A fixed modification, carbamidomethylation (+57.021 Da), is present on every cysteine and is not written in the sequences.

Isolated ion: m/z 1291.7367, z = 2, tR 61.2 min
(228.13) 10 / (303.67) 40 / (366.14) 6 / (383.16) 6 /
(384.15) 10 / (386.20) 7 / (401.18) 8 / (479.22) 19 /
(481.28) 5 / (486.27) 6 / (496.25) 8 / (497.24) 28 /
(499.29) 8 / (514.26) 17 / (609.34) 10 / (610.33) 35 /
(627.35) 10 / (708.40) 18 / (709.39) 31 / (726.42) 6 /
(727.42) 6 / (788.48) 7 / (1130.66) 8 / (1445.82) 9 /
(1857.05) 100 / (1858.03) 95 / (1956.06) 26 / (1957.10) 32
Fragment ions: [(788.48, "y8"), (1130.66, "y12"), (1445.82, "y15"), (1857.05, "y19"), (401.18, "b4"), (514.26, "b5"), (627.35, "b6"), (726.42, "b7"), (383.16, "b4-18"), (384.15, "b4-17"), (496.25, "b5-18"), (497.24, "b5-17"), (609.34, "b6-18"), (610.33, "b6-17"), (708.40, "b7-18"), (709.39, "b7-17"), (228.13, "internal-NL")]
Plausible peptides:
#1 QGNTLIVPSNLSDLGTAIASALSIVK: probable, 90%
Matched intensity: 56%
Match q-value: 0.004
Precursor neutral mass: 2581.459 Da
Residues the ladder does not order: Q1-T4, P8-L11, S12-L14, G15-I18, A19-K26

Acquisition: Species of origin: Burkholderia sp. H5.7(2011). Sample details: strain: SRS-46; genome: SAMN08567954; material: cells; treatment: uranyl nitrate; dose: 1000 µM uranium; time: 1 day; medium: 4 M medium with 0.04% yeast extract. Proteins were cut into peptides with trypsin. The instrument in this experiment was Q Exactive.